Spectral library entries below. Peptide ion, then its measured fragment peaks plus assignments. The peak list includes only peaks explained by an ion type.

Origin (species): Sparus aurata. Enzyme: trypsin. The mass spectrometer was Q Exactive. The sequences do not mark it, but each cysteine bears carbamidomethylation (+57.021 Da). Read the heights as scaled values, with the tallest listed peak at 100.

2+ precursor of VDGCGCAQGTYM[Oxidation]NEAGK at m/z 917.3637
[
1. 129.102,44 <y1-H2O>
2. 133.043,23 <Imm-C(cam)>
3. 147.113,34 <y1>
4. 186.124,20 <y2-H2O>
5. 187.108,19 <a2>
6. 204.134,64 <y2>
7. 215.103,34 <b2>
8. 218.058,39 <internal-GC>
9. 275.171,100 <y3>
10. 333.085,24 <internal-DGC>
11. 518.255,58 <y5>
12. 665.292,27 <y6>
13. 828.355,25 <y7>
14. 922.426,47 <y9-CH4SO>
15. 986.420,74 <y9>
16. 1097.460,23 <y10-NH3>
17. 1114.476,29 <y10>
18. 1185.524,27 <y11>
19. 1345.554,25 <y12>
]
Confidence: very strong, 99%

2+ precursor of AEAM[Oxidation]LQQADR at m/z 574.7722
[
1. 84.045,11 <Imm-E-H2O>
2. 86.097,12 <Imm-L/I>
3. 88.039,16 <Imm-D>
4. 101.071,12 <Imm-Q>
5. 102.055,29 <Imm-E>
6. 158.092,7 <y1-NH3>
7. 173.091,81 <a2>
8. 175.118,60 <y1>
9. 201.086,100 <b2>
10. 219.079,43 <internal-AM[Oxidation]>
11. 233.131,7 <internal-M[Oxidation]L-CO>
12. 261.125,8 <internal-M[Oxidation]L>
13. 272.123,59 <b3>
14. 290.144,19 <y2>
15. 330.109,22 <internal-EAM[Oxidation]-H2O>
16. 332.162,8 <internal-AM[Oxidation]L>
17. 348.121,9 <internal-EAM[Oxidation]>
18. 361.181,41 <y3>
19. 419.158,23 <b4>
20. 442.731,26 <y8-CH4SO^2+>
21. 474.729,10 <y8^2+>
22. 489.240,69 <y4>
23. 542.770,14 <precursor-CH4SO^2+>
24. 543.271,15 <precursor-CH4SO^2+ isotope>
25. 566.258,8 <precursor-NH3^2+>
26. 600.272,14 <y5-NH3>
27. 617.297,89 <y5>
28. 730.380,100 <y6>
29. 813.418,23 <y7-CH4SO>
30. 877.411,24 <y7>
31. 884.455,42 <y8-CH4SO>
32. 948.450,28 <y8>
]
Confidence: very strong, 99%